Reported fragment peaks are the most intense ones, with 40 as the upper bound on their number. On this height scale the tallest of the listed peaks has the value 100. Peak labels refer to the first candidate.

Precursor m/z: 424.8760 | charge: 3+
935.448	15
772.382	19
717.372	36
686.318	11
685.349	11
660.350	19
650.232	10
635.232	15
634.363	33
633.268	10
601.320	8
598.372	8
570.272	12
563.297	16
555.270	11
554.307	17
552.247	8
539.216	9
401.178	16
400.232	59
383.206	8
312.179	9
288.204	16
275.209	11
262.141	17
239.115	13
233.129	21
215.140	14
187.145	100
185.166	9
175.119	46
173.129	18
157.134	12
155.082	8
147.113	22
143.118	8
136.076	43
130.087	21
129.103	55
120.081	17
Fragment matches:
ion	m/z
y1	175.119
y2	288.204
y4	554.307
y5	685.349
y6	772.382
y7	935.448
b2	239.115
b5-H2O	570.272
immonium Y	136.076
Top candidate: HTVYSMEHIR (0.99)
Mods: none | Formula: C55H85N17O16S | Mass error: -1.5 ppm | Intensity explained: 24% | Bond coverage: 7 of 9 | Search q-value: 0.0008 | Measured neutral mass: 1271.606 Da | Order taken from the database: H1-T2, E7-H8

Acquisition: Source organism: Sus scrofa. The sample: material: vocal fold; treatment: decellularized. For digestion, trypsin was used. What were the spectra measured on? Orbitrap Fusion.